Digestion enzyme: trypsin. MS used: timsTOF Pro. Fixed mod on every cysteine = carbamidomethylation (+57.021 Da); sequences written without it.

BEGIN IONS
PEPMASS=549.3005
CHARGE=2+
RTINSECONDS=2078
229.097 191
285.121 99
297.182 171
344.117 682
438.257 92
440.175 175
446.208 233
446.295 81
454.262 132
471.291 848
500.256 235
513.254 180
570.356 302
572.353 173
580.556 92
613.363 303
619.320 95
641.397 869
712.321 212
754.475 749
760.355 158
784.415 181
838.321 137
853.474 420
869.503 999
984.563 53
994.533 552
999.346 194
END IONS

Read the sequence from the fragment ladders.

For the precursor at m/z 549.3005 in charge state 2+, the neutral mass is 1096.586 Da.

Start at 19.018 (water plus a proton) and follow the y series from the C-terminus:
y 471.291: +452.273 = a gap that this step does not resolve
y 570.356: +99.065 = V
y 641.397: +71.041 = A
y 754.475: +113.078 = L/I
y 869.503: +115.028 = D
What is left from the last y ion to MH+: 228.09 = a gap (could be M + P, or N + N, in either order)

What the steps support is [228.09]DLAV[452.273]; they leave the rest open. L = Leu or Ile.

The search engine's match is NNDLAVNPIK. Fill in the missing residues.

228.09 Da is NN, whose residues add up to 228.086.
452.273 Da is NPIK, whose residues add up to 452.275.
Peptide mass: 1096.588 Da (calculated).

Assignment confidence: 99%
Peak identities: 471.29 y4; 570.36 y5; 641.40 y6; 754.48 y7; 869.50 y8; 344.12 b3; 454.26 y4-NH3; 440.18 b4-NH3